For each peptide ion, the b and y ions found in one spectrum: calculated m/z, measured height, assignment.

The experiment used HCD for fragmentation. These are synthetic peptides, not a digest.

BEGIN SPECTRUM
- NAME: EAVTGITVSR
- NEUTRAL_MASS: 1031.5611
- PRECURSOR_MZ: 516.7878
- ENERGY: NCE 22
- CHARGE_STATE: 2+
   ProductMz            I   annotation
     175.119        0.032           y1
     201.087        0.398           b2
     262.151        0.152           y2
     300.155        0.254           b3
     361.219        0.148           y3
     367.214        0.303         y7^2
     401.203        0.124           b4
     416.748        0.206         y8^2
     452.267        0.014         y9^2
     458.225        0.042           b5
     462.267        0.902           y4
     571.309        0.060           b6
     575.351        0.209           y5
     632.373        0.833           y6
     672.356        0.020           b7
     733.420        1.000           y7
     771.425        0.008           b8
     832.489        0.266           y8
     903.526        0.014           y9
END SPECTRUM

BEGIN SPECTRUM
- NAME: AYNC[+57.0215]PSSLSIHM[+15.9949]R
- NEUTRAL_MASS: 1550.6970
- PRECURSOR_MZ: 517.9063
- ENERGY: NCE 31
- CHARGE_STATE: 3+
   ProductMz            I   annotation
     175.119        0.068           y1
     230.110        0.007         y3^2
     235.108        0.290           b2
     286.652        0.009         y4^2
     322.154        0.081           y2
     330.168        0.040         y5^2
     349.151        0.114           b3
     386.710        0.020         y6^2
     430.226        0.070         y7^2
     459.213        0.205           y3
     473.742        0.115         y8^2
     509.181        0.044           b4
     522.269        1.000         y9^2
     572.297        0.091           y4
     602.284        0.368        y10^2
     659.329        0.448           y5
     772.413        0.114           y6
     859.445        0.121           y7
     946.477        0.129           y8
    1043.530        0.385           y9
END SPECTRUM

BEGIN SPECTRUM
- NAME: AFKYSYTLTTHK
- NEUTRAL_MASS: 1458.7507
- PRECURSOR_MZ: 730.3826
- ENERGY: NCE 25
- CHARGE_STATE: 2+
   ProductMz            I   annotation
     147.113        0.115           y1
     219.113        0.092           b2
     284.172        0.123           y2
     347.208        0.162           b3
     385.219        0.119           y3
     431.211        0.150         b7^2
     486.267        0.140           y4
     510.271        0.330           b4
     597.303        0.066           b5
     599.351        0.082           y5
     621.330        0.926        y10^2
     657.330        0.125        b11^2
     694.864        0.166        y11^2
     700.399        0.112           y6
     863.462        0.291           y7
     950.494        0.752           y8
    1113.557        1.000           y9
    1241.652        0.179          y10
END SPECTRUM

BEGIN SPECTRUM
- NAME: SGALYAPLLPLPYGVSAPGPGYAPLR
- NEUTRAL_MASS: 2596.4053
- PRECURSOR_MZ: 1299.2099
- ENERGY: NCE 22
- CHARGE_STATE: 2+
   ProductMz            I   annotation
     175.119        0.030           y1
     216.098        0.014           b3
     329.182        0.044           b4
     385.256        0.121           y3
     456.293        0.060           y4
     492.245        0.105           b5
     563.282        0.578           b6
     619.356        0.006           y5
     660.335        0.033           b7
     676.378        0.016           y6
     751.394        0.008        y15^2
     773.419        0.227           b8
     773.430        0.227           y7
     830.452        0.010           y8
     856.462        0.049        y17^2
     886.503        1.000           b9
     913.004        0.016        y18^2
     927.505        0.272           y9
     983.556        0.021          b10
     998.542        0.042          y10
    1018.072        0.426        y20^2
    1053.591        0.119        y21^2
    1085.574        0.077          y11
    1096.640        0.129          b11
    1135.123        0.027        y22^2
    1184.642        0.010          y12
    1191.665        0.006        y23^2
    1227.183        0.003        y24^2
    1241.664        0.034          y13
    1356.756        0.017          b13
    1404.727        0.006          y14
    1501.780        0.148          y15
    1512.846        0.029          b15
    1599.878        0.011          b16
    1614.864        0.008          y16
    1670.915        0.046          b17
    1711.917        0.438          y17
    1824.990        0.037          b19
    1825.001        0.037          y18
END SPECTRUM

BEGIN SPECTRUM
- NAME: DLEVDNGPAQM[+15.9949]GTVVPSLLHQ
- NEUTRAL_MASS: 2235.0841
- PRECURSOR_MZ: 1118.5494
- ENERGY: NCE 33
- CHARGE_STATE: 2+
   ProductMz            I   annotation
     147.076        0.051           y1
     229.118        0.239           b2
     284.135        0.578           y2
     358.161        0.315           b3
     397.219        0.122           y3
     457.229        0.049           b4
     510.303        0.054           y4
     572.256        0.024           b5
     597.336        0.041           y5
     686.299        0.012           b6
     694.388        1.000           y6
     743.321        0.056           b7
     747.393        0.042        y14^2
     775.903        0.020        y15^2
     793.457        0.208           y7
     832.925        0.006        y16^2
     890.438        0.006        y17^2
     892.525        0.043           y8
     911.411        0.012           b9
     993.573        0.020           y9
    1050.594        0.091          y10
    1186.505        0.006          b11
    1197.630        0.048          y11
    1325.688        0.008          y12
    1493.778        0.004          y14
END SPECTRUM

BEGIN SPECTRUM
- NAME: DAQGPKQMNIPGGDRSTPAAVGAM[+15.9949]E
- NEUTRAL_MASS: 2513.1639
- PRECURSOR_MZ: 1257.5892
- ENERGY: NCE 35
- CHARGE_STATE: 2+
   ProductMz            I   annotation
     187.071        0.252           b2
     295.096        0.669           y2
     315.130        0.205           b3
     372.151        0.455           b4
     597.299        0.526           b6
     639.293        0.242        y13^2
     725.358        0.823           b7
     761.350        0.383           y8
     856.398        0.588           b8
     970.441        0.641           b9
     996.981        0.478        b20^2
    1046.516        0.632        b21^2
    1083.525        1.000          b10
    1105.531        0.346          y11
    1110.545        0.409        b23^2
    1431.653        0.948          y15
END SPECTRUM

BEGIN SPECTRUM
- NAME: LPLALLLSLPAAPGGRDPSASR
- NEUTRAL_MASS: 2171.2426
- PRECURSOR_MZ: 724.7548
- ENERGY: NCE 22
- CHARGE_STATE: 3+
   ProductMz            I   annotation
     211.144        0.101           b2
     324.228        0.078           b3
     395.265        0.184           b4
     500.252        0.055        y10^2
     508.349        0.256           b5
     517.273        0.148           y5
     619.815        0.686        y13^2
     621.433        0.354           b6
     676.357        0.363        y14^2
     719.873        1.000        y15^2
     734.517        0.262           b7
     776.416        0.677        y16^2
     821.549        0.080           b8
     828.496        0.050        b17^2
     832.958        0.474        y17^2
     889.500        0.223        y18^2
     925.018        0.125        y19^2
     934.634        0.074           b9
     981.560        0.134        y20^2
END SPECTRUM